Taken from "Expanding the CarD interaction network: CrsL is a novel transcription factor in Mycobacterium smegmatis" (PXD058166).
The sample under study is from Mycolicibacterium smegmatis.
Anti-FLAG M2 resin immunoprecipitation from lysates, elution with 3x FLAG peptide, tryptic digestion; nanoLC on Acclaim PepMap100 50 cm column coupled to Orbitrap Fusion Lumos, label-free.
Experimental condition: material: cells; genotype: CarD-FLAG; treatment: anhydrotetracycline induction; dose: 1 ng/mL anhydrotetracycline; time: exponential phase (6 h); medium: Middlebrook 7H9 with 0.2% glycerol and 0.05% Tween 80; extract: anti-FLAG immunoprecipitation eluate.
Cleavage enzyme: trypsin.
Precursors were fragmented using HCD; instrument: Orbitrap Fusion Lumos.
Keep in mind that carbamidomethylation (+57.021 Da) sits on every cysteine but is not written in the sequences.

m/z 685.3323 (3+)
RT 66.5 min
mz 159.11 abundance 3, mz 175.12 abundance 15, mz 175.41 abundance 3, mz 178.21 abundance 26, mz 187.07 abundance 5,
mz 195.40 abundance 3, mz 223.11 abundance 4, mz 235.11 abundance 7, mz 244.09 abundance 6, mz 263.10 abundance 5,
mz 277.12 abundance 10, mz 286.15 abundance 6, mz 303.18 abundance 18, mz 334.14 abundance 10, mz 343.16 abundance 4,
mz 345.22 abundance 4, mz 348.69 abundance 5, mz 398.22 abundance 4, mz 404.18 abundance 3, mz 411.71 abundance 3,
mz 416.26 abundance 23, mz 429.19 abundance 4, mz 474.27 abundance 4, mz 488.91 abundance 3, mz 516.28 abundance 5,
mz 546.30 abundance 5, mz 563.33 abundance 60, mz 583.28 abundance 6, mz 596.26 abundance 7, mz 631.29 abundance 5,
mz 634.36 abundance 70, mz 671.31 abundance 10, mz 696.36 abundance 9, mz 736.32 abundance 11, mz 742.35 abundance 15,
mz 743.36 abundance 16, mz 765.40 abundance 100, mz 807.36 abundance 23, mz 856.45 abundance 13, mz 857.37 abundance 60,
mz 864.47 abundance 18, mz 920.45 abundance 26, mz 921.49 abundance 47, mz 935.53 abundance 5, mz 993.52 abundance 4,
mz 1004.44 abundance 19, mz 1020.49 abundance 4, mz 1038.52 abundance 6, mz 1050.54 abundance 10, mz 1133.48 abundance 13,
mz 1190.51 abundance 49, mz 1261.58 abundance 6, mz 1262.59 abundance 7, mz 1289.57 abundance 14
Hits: {"TRSYYADFEGVMAFLQR": "very high"}
Modified residues: none
Chemical formula: C93H136N24O27S
Mass error: +1.1 ppm
Backbone bonds with an ion: 12 of 16
Precursor neutral mass: 2052.975 Da
Order not shown by the fragments: T1-Y5
Matched peaks: 175.12 -> y1, 303.18 -> y2, 416.26 -> y3, 563.33 -> y4, 634.36 -> y5, 765.40 -> y6, 864.47 -> y7, 921.49 -> y8, 1050.54 -> y9, 671.31 -> b5, 742.35 -> b6, 857.37 -> b7, 429.19 -> b7++, 1004.44 -> b8, 1133.48 -> b9, 1190.51 -> b10, 1289.57 -> b11, 286.15 -> y2-NH3, 546.30 -> y4-NH3, 1261.58 -> a11, 187.07 -> internal AD, 235.11 -> internal YA, 263.10 -> internal DF, 277.12 -> internal FE, 334.14 -> internal ADF, 1262.59 -> a11 M+1